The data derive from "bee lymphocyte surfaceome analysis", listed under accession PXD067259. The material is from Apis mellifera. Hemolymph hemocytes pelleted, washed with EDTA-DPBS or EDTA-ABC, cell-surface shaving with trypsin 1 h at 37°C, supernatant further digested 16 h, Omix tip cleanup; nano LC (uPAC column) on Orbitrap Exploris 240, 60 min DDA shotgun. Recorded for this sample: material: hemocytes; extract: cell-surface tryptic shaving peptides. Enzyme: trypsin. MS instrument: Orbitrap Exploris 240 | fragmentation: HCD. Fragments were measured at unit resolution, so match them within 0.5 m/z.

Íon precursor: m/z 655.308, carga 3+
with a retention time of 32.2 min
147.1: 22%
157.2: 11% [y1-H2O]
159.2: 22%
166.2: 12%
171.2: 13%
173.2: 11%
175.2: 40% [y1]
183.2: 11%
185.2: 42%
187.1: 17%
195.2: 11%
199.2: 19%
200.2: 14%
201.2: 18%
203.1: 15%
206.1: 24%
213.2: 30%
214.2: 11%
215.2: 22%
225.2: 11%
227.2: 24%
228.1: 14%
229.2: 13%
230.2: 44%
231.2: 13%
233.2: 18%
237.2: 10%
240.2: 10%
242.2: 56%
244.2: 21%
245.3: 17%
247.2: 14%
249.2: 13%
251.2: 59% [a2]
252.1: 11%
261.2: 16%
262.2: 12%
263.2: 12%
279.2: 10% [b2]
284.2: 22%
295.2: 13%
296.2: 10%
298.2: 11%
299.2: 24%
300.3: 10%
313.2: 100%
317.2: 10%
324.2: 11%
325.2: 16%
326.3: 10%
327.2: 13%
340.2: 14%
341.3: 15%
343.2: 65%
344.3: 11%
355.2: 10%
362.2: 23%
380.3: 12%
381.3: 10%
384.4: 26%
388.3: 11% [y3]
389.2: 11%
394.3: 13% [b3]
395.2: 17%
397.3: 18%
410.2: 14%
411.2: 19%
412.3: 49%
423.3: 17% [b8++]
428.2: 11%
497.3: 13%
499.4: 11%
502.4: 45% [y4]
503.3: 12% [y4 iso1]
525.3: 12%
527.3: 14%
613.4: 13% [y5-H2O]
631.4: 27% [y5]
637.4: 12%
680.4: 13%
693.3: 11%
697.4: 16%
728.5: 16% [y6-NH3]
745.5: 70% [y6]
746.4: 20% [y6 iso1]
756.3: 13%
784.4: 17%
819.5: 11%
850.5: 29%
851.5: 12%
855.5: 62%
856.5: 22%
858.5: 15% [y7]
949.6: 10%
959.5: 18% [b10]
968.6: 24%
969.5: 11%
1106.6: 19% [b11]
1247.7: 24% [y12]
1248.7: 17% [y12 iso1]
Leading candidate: MFDSVHGAGGFLNENNVR (prob. 99%)
PTMs: none | Intensity explained: 23% | From protein: Laminin subunit alpha (LOC412663, A0A7M7MR84) | Protein positions: 999-1016 | Species: Apis mellifera | Cleavage: one end was not made by the enzyme | Order not shown by the fragments: M1-F2, S4-H6, G7-A8, N16-V17